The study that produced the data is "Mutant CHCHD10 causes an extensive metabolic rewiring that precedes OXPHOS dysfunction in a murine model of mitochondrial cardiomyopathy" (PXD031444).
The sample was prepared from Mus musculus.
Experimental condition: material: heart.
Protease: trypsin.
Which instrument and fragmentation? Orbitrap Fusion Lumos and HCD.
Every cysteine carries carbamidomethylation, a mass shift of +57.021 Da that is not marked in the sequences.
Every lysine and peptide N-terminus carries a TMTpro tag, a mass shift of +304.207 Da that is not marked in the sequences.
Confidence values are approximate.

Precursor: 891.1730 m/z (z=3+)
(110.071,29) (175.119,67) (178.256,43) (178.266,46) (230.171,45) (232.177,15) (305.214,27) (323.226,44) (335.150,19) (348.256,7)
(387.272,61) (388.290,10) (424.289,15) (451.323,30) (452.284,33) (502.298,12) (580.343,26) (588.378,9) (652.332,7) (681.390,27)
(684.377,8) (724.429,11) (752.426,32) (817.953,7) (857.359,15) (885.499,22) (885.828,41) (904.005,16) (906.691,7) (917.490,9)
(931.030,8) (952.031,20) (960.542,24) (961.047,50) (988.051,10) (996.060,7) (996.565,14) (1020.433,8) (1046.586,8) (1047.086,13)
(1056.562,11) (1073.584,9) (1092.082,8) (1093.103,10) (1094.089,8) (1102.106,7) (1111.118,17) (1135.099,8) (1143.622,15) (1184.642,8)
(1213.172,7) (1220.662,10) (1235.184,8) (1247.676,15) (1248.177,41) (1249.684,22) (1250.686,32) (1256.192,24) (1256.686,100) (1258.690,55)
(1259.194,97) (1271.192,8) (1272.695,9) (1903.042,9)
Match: FQTAPPGKYPNGFRDVLR (90%)
Modifications: only the fixed ones | Molecular formula: C111[13C]14H193N29[15N]4O31 | Theoretical neutral mass: 2670.4891 Da | Bonds covered: 8 of 17 | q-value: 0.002 | Source protein: Mitochondrial carnitine/acylcarnitine carrier protein (Slc25a20, Q9Z2Z6) | Position in protein: 237-254 | Protein's organism: Mus musculus | Observed mass: 2670.497 Da
Peak annotations:
y(1): 175.119
whole tag: 305.214
y(3): 387.272
a(1): 424.289
b(1): 452.284
y(4): 502.298
b(2): 580.343
b(3): 681.390
a(4): 724.429
b(4): 752.426
precursor-17^3: 885.499
precursor-17^3 M+1: 885.828
y(14)-17^2: 952.031
y(14)^2: 960.542
y(14)^2 M+1: 961.047
y(15)^2: 996.060
y(15)^2 M+1: 996.565
y(16)^2: 1046.586
y(16)^2 M+1: 1047.086
y(9)-17: 1056.562
y(9): 1073.584
y(17)-17^2: 1102.106
y(14)-17: 1903.042